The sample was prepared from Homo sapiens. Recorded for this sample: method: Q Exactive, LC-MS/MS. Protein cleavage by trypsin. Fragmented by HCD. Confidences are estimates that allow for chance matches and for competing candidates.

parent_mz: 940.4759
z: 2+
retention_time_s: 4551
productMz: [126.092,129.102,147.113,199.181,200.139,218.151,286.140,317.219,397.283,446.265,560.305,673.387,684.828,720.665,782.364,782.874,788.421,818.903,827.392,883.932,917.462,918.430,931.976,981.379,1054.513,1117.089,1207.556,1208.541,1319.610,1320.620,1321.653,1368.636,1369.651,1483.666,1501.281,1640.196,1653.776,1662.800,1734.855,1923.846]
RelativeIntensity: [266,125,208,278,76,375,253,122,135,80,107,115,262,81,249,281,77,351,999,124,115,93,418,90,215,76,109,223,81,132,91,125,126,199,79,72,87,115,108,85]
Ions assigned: 147.113 is y(1); 218.151 is y(2); 317.219 is y(3); 446.265 is y(4); 560.305 is y(5); 673.387 is y(6); 788.421 is y(7); 917.462 is y(8); 1054.513 is y(9); 1368.636 is y(12); 684.828 is y(12)²⁺; 1483.666 is y(13); 1653.776 is y(14); 827.392 is y(14)²⁺; 883.932 is y(15)²⁺; 397.283 is b(3); 1207.556 is b(10); 782.364 is b(13)²⁺; 1662.800 is b(14); 129.102 is y(1)-H2O; 200.139 is y(2)-H2O; 199.181 is a(2); 931.976 is precursor-NH3²⁺; 286.140 is K[Acetyl]D internal; 126.092 is immonium K(ac)-NH3; 1369.651 is y(12)+i
Suggested sequence: IIK[Acetyl]DGEQHEDLNEVAK (confidence 0.85); else [Acetyl]-IIKDGEQHEDLNEVAK (confidence 0.15)
Same sequence; the site is what is uncertain.
Elemental formula: C80H130N22O30
Theoretical neutral mass: 1878.9323 Da
Intensity explained: 74%
Precursor neutral mass: 1878.937 Da